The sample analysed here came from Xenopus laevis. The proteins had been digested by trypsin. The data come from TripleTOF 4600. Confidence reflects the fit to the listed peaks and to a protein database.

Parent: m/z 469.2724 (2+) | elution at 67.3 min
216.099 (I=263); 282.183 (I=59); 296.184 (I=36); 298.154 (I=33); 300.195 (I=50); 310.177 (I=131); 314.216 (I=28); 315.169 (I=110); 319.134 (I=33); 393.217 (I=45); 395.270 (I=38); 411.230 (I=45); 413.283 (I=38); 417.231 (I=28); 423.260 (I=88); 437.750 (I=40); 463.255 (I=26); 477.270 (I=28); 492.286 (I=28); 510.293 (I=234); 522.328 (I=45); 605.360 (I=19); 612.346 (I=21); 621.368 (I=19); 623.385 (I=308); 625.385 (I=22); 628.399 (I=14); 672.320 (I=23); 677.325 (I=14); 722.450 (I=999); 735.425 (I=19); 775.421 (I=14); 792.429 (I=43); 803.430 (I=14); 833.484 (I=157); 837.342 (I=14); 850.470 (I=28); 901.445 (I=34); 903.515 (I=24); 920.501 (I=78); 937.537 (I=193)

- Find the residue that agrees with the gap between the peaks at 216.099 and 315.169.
  The match is valine (V): gap 99.070, residue mass 99.068.

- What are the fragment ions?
  y2 +YK at 310.177, y3 +L at 423.260, y4 +S at 510.293, y5 +L at 623.385, y6 +V at 722.450, b2 +SQ at 216.099, b3 +V at 315.169, y4-H2O at 492.286, y5-H2O at 605.360, y7-NH3 at 833.484, b4-NH3 at 411.230, precursor at 937.537, VLS-H2O internal at 282.183, VLS internal at 300.195, LSLY internal at 477.270

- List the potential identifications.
  #1 SQVLSLYK (firm)

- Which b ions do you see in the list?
  b2 and b3.

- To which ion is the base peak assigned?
  m/z 722.450 = y6; the last 6 residues (VLSLYK), charge 1+.

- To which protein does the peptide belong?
  LYR motif-containing protein 4 (lyrm4, Q6DCS1), residues 7 to 14; the same sequence is also encoded elsewhere (other genes: 2).

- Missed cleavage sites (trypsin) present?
  There are none.